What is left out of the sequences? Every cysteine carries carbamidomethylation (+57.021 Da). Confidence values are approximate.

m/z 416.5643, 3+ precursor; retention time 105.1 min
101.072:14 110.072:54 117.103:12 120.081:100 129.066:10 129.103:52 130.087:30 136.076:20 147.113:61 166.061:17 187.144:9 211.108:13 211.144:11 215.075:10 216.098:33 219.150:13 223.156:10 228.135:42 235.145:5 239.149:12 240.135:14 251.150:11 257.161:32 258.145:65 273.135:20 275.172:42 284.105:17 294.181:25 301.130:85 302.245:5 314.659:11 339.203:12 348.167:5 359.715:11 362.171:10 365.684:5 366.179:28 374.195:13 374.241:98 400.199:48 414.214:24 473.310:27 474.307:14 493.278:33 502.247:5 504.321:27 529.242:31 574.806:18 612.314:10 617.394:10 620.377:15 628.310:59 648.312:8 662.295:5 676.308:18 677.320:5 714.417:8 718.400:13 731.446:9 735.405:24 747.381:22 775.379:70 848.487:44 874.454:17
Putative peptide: VYHIDFVVQK
Match confidence: 99%
Competing matches: none found
Mods: none
Molecular formula: C60H90N14O15
Explained intensity: 76%
Bond coverage: 9 of 9
Neutral mass: 1246.671 Da
Peak identities: 147.113: y1 | 275.172: y2 | 374.241: y3 | 473.310: y4 | 620.377: y5 | 735.405: y6 | 848.487: y7 | 493.278: y8²⁺ | 574.806: y9²⁺ | 400.199: b3 | 628.310: b5 | 314.659: b5²⁺ | 775.379: b6 | 874.454: b7 | 129.103: y1-H2O | 130.087: y1-NH3 | 257.161: y2-H2O | 258.145: y2-NH3 | 235.145: a2 | 747.381: a6 | 223.156: internal-HI-CO | 228.135: internal-VQ | 251.150: internal-HI | 273.135: internal-YH-CO | 301.130: internal-YH | 362.171: internal-DFV | 366.179: internal-HID | 414.214: internal-YHI | 529.242: internal-YHID | 101.072: immonium Q | 110.072: immonium H | 120.081: immonium F | 136.076: immonium Y

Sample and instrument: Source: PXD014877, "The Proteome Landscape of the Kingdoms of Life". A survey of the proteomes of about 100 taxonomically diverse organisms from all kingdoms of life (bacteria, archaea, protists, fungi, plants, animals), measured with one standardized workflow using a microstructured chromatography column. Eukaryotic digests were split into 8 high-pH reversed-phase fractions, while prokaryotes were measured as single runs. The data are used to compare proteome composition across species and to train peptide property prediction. Sample conditions: organism: Gallus gallus; fraction: high-pH fraction 7. Proteolysis was carried out with trypsin. MS instrument: Q Exactive | fragmentation: HCD.